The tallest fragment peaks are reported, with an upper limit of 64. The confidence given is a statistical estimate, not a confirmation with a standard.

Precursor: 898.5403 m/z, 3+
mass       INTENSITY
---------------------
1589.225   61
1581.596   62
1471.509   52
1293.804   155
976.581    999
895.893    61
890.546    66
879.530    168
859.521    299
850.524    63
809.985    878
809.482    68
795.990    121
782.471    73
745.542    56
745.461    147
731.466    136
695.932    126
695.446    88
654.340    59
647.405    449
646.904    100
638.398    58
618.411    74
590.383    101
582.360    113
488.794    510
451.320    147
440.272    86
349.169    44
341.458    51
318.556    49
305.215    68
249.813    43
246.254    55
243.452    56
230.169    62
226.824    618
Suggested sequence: [+304.2071]-TLVK[+304.2071]ENPVEVPPSLMK[+304.2071]
Confidence: confident, 99%
Error: -1.0 ppm
Source protein: Trigger factor (tig, Q6MH01)
Location: 294-309
Identified fragments: 305.22 is cleaved tag; 440.27 is y5++; 451.32 is y1; 488.79 is y6++; 582.36 is y2; 590.38 is b5++; 618.41 is b3; 638.40 is b6-H2O++; 647.41 is b6++; 695.45 is y3; 695.93 is b7++; 745.46 is b8++; 782.47 is y4; 809.99 is b9++; 859.52 is b10++; 879.53 is y5; 976.58 is y6; 1293.80 is b6

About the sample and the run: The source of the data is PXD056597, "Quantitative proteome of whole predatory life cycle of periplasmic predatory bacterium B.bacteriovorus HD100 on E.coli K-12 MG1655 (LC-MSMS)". Derived from Bdellovibrio bacteriovorus HD100. Sample details: strain: HD100 and K-12 MG1655; material: cell pellet; genotype: wild type; medium: Ca/HEPES buffer. The protein sample was treated with trypsin for digestion. Measurements were performed with Orbitrap Fusion Lumos as the instrument.